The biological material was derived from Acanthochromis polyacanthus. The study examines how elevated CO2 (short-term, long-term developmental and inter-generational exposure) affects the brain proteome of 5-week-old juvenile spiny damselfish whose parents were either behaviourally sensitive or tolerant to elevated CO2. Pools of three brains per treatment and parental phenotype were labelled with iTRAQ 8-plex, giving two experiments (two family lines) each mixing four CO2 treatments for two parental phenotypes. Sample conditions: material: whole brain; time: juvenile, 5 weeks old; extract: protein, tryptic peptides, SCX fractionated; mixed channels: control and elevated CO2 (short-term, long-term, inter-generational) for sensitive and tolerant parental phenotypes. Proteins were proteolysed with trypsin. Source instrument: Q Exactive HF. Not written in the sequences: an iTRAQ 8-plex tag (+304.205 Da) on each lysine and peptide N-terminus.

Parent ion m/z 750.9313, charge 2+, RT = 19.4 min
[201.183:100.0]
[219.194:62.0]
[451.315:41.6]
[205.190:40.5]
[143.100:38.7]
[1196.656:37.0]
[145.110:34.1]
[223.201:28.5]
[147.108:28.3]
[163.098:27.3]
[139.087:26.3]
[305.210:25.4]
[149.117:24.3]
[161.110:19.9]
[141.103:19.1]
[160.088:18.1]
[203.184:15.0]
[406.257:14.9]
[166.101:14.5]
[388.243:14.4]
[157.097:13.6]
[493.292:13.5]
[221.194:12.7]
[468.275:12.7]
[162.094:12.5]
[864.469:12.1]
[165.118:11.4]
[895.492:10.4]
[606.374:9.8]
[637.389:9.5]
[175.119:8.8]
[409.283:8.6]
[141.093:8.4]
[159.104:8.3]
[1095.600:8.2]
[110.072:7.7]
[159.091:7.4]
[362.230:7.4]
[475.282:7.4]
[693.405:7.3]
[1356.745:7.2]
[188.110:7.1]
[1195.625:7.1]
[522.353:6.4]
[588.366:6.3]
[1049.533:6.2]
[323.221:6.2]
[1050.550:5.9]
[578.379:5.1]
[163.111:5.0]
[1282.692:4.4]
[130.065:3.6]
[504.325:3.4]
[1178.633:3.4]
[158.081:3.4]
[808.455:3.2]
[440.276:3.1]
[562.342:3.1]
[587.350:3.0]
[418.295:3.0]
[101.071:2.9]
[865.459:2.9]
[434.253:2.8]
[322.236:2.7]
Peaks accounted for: 451.315 is y1+ +K; 637.389 is y2+ +W; 808.455 is y4+ +GN; 895.492 is y5+ +S; 1095.600 is y7+ +SI; 406.257 is b1+ +T; 493.292 is b2+ +S; 606.374 is b3+ +I; 693.405 is b4+ +S; 864.469 is b6+ +GN; 1050.550 is b7+ +W; 475.282 is b2-H2O+; 588.366 is b3-H2O+; 578.379 is a3+; 159.091 is imm W; 305.210 is intact tag
Best hit: TSISGNWK
Reliability: secure
Modifications: only the fixed ones | Error: -5.1 ppm | Explained intensity: 20% | Cleavages seen: 6 of 7 | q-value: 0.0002 | Order not shown by the fragments: G5-N6